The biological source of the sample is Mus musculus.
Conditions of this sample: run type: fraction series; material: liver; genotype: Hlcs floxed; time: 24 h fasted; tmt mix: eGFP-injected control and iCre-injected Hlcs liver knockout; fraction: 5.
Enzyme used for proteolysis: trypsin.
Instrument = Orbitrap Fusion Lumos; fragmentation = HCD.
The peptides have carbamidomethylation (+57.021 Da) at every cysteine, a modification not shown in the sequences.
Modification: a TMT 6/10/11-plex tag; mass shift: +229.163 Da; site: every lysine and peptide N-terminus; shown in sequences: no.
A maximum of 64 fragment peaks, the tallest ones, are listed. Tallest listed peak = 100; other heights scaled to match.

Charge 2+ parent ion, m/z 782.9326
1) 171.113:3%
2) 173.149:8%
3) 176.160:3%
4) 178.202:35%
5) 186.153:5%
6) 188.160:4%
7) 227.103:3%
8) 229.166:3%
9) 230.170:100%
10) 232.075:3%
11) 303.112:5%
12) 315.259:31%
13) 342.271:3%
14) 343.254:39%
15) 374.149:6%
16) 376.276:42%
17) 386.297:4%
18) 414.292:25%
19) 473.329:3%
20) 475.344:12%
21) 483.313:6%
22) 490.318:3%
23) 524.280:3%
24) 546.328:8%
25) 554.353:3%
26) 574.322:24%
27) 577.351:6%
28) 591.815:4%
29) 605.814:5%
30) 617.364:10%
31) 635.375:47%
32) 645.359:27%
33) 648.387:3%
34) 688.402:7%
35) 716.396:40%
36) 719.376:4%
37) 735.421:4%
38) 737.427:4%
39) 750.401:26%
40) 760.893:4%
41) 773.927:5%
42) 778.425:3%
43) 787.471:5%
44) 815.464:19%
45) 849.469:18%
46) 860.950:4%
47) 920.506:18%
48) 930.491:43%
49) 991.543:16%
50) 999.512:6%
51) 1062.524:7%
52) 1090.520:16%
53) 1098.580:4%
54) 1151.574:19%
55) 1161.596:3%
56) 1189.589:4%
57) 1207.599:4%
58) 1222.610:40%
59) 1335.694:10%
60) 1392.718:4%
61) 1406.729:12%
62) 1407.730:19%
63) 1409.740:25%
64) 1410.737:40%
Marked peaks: y1 376.276; y2 475.344; y3 635.375; y4 750.401; y5 849.469; y6 920.506; y7 991.543; y8 1151.574; y9 1222.610; b1 343.254; b2 414.292; b3 574.322; b4 645.359; b5 716.396; b6 815.464; b7 930.491; b8 1090.520; b9 1189.589; y3-H2O 617.364; a1 315.259; a2 386.297; a3 546.328; a5 688.402; a6 787.471; a8 1062.524; a9 1161.596; prec-H2O^2 773.927; int. AV 171.113; int. AC 232.075; int. ACA 303.112; int. ACAA 374.149; intact tag 230.170
Ranked matches:
#1 IACAAVDCVK	0.99
Modified residues: only the fixed ones
Molecular formula: C61[13C]8H119N15[15N]2O19S2
Calculated monoisotopic mass: 1563.8519 Da
Backbone bonds with an ion: 9 of 9
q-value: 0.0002
Protein match: Protein disulfide-isomerase A5 (Pdia5, Q921X9)
Protein positions: 447-456
Species: Mus musculus
Residues whose order the peaks leave open: none